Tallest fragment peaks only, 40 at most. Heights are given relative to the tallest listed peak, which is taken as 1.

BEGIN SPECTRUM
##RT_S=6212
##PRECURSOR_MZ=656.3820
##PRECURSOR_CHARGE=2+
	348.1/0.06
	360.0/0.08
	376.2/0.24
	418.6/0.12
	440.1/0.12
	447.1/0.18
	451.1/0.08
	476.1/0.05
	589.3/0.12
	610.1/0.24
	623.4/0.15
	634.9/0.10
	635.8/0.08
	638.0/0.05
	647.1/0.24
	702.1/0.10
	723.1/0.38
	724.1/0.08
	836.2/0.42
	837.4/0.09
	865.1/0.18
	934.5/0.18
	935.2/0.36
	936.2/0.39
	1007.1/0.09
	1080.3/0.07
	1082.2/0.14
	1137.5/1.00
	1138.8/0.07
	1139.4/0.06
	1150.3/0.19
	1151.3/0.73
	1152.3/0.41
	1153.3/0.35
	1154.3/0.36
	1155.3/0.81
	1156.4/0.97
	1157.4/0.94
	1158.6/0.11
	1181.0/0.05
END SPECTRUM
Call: [TMTpro]-AAYILVSDR
Posterior probability: 99%
Modifications: a TMTpro tag on the N-terminus | Share of listed intensity explained: 39% | Bond coverage: 7 of 8 | Residues the ladder does not order: S7-D8
Interpreted peaks:
y(4)	476.1
y(6)	702.1
y(7)	865.1
y(8)	936.2
b(1)	376.2
b(2)	447.1
b(3)	610.1
b(4)	723.1
b(5)	836.2
b(6)	935.2
b(8)	1137.5
y(3)-NH3	360.0
a(1)	348.1
parent-H2O++	647.1
b(4) iso1	724.1
b(5) iso1	837.4

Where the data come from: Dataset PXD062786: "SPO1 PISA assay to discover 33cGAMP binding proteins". Sample from Bacillus phage SPO1. The sample: material: phage-infected cell lysate; extract: soluble protein after heat treatment (PISA); multiplexed conditions: buffer control, 3′3′-cGAMP 200 µM, 3′3′-cGG 200 µM; heat gradient 48–58 °C. Proteolytic enzyme: trypsin. Instrument used: Orbitrap Eclipse. Fragmentation used: CID. The fragment scans are low resolution (about ±0.5 m/z).